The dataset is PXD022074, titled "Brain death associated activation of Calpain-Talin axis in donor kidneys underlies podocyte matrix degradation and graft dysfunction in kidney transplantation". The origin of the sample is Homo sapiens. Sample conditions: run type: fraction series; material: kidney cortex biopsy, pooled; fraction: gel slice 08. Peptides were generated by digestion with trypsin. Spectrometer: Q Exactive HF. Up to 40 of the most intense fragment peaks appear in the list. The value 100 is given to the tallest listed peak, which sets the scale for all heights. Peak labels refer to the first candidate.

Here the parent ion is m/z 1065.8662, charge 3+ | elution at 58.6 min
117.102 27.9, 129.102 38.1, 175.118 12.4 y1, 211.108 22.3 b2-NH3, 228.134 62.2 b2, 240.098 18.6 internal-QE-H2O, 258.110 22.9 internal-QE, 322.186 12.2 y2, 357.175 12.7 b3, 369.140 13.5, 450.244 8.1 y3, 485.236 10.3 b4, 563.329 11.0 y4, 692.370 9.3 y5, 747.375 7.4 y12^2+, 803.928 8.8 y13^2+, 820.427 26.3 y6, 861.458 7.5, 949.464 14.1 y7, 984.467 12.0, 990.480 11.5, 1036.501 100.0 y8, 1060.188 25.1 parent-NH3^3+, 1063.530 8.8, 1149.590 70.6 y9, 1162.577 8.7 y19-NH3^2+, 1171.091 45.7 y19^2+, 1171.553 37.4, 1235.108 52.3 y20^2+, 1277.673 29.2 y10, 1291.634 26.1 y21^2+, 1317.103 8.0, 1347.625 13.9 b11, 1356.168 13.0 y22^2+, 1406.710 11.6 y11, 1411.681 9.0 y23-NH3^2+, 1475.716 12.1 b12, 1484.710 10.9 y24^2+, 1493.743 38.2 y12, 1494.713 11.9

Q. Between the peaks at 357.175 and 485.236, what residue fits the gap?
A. Between the peaks lies a gap of 128.061, matching glutamine (Q), for which the residue mass is 128.059.

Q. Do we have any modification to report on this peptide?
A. Modifications to report: none.

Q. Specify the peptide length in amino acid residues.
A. It contains 26 residues.

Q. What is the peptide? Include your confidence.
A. VQEQELKSEFEQNLSEKLSEQELQFR
Confidence in the match: 99%
Other contenders: none in contention

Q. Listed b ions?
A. b2, b3, b4, b11 and b12.

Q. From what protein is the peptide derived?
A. MICOS complex subunit MIC60 (IMMT, Q16891), residues 500 to 525.